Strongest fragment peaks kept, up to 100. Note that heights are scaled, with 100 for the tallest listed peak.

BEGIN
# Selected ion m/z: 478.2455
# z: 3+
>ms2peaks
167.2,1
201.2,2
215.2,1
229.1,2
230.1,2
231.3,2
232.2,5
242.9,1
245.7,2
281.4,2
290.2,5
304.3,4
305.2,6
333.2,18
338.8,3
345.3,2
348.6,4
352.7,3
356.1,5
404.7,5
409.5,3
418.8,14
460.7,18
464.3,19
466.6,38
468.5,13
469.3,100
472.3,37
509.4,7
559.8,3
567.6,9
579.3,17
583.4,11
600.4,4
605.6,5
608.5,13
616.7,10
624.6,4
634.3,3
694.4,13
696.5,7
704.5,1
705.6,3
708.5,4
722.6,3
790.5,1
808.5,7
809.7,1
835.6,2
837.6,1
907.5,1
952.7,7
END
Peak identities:
  232.2 y2
  290.2 y5^2+
  304.3 b6-H2O^2+
  333.2 y3
  338.8 y6-H2O^2+
  404.7 y7^2+
  418.8 b8-H2O^2+
  464.3 y4
  472.3 precursor-H2O^3+
  509.4 b5-NH3
  567.6 y10^2+
  579.3 y5
  608.5 b6-NH3
  624.6 y11^2+
  694.4 y6
  808.5 y7
  809.7 y7 isotope
  907.5 y8
ID: QGLKVVNDDMTGR
Match probability: 99%
Modified residues: none; Precursor error: +0.5 ppm; Share of listed intensity explained: 40%; Cleavages seen: 9 of 12; Protein: Protein/nucleic acid deglycase HchA (hchA, A6QEK3); Location: 246-258; Taxon: Staphylococcus aureus; Observed mass: 1431.715 Da; Order not shown by the fragments: Q1-G2, K4-V5, G12-R13

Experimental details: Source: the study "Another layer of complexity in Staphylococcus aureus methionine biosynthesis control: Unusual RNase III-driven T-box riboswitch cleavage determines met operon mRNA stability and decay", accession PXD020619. Sample organism: Staphylococcus aureus subsp. aureus str. Newman. Cleaved with trypsin. Fragment m/z values are accurate only to about 0.5.